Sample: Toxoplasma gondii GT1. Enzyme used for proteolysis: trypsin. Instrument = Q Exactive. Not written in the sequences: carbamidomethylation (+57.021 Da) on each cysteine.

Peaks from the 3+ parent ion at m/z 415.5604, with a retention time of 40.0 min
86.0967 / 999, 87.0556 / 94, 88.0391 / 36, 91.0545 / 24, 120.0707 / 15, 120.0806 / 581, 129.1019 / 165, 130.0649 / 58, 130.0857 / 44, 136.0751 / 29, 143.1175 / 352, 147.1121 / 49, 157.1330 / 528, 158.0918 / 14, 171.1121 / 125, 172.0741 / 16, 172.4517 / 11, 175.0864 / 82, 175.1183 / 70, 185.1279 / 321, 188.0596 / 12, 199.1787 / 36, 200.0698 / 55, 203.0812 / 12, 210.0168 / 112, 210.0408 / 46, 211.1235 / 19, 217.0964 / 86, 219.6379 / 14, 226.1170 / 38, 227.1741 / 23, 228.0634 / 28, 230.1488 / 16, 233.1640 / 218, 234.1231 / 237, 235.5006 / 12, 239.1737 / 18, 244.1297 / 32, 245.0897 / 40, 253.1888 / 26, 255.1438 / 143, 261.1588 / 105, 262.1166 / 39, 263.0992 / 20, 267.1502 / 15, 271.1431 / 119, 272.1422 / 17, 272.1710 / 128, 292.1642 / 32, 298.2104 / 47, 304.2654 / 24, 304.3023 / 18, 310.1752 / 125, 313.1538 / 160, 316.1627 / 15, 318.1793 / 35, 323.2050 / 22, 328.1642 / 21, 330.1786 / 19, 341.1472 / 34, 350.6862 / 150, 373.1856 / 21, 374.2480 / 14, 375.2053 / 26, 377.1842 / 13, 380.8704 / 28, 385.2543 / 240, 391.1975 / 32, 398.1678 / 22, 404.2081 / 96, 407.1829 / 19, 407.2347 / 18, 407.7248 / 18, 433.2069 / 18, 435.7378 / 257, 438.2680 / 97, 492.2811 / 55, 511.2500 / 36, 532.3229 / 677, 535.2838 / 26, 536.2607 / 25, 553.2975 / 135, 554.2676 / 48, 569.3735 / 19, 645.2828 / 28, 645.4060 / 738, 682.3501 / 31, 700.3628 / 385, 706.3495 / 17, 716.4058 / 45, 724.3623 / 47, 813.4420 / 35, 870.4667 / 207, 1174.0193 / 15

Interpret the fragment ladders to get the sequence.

Precursor: m/z 415.5604; charge: 3+; neutral mass: 1243.659 Da.

y ladder, starting at 19.018 for water plus a proton, read from the C-terminus:
y1 147.1121: +128.0943 = K
y2 310.1752: +163.0631 = Y
y3 438.2680: +128.0928 = K
y4 553.2975: +115.0295 = D
y5 700.3628: +147.0653 = F
y6 813.4420: +113.0792 = L/I
y7 870.4667: +57.0247 = G
Remaining mass between the last y ion and MH+: 374.20 = an unread stretch

b series, N-terminal end first, starting from the mass of a proton (1.007):
b2 262.1166: +261.1093 = tentatively F + N, order unknown
b3 375.2053: +113.0887 = L/I

Partial sequence: <gap 261.1093>LGLFDKYK. I and L are not distinguished.

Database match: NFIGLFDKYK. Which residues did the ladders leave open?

NF weighs 261.111, for the gap of 261.1093.
Total: 1243.660 Da calculated, 1243.659 Da from the precursor.

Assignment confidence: 99%
Annotated peaks: 86.0967 is imm L/I; 120.0806 is imm F; 700.3628 is y5; 435.7378 is y7++; 234.1231 is a2; 870.4667 is y7; 129.1019 is y1-H2O; 350.6862 is y5++; 553.2975 is y4; 310.1752 is y2; 438.2680 is y3; 87.0556 is a1; 492.2811 is y8++; 147.1121 is y1; 130.0857 is y1-NH3; 245.0897 is b2-NH3; 262.1166 is b2; 88.0391 is imm D; 318.1793 is internal FIG; 813.4420 is y6; 391.1975 is internal FDK; 292.1642 is y2-H2O; 682.3501 is y5-H2O; 136.0751 is imm Y; 535.2838 is y4-H2O; 375.2053 is b3; 211.1235 is y3-NH3++; 407.2347 is y6++; 433.2069 is internal GLFD; 219.6379 is y3++